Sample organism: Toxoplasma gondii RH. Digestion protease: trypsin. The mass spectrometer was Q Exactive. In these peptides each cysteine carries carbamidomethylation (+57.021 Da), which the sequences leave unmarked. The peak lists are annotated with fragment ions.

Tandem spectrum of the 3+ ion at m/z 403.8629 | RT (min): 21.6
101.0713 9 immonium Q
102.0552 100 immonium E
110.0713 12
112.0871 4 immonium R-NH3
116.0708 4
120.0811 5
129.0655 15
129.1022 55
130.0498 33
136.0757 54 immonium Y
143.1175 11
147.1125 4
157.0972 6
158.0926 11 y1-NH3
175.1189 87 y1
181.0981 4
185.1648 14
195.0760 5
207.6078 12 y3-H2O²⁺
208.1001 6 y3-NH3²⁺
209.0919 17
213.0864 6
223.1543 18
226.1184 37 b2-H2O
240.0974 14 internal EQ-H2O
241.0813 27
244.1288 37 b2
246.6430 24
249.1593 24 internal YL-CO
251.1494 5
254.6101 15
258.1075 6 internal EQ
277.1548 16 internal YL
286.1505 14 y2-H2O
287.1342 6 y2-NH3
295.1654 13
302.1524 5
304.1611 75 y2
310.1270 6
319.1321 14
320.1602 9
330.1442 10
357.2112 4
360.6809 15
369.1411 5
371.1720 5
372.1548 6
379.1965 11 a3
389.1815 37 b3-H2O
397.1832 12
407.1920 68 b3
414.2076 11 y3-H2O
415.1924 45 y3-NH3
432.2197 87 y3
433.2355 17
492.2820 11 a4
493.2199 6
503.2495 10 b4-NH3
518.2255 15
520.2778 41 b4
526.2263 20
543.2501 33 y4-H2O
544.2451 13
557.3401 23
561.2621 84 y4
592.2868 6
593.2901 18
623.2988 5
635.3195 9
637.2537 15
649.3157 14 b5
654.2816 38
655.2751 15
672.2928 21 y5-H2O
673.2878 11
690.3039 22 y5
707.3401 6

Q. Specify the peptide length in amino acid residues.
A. Peptide length = 9 residues.

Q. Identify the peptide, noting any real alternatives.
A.
1. DKYLEEQER	firm, 99%

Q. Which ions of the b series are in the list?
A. b2, b3, b4 and b5.

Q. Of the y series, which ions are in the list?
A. y1, y2, y3, y4 and y5.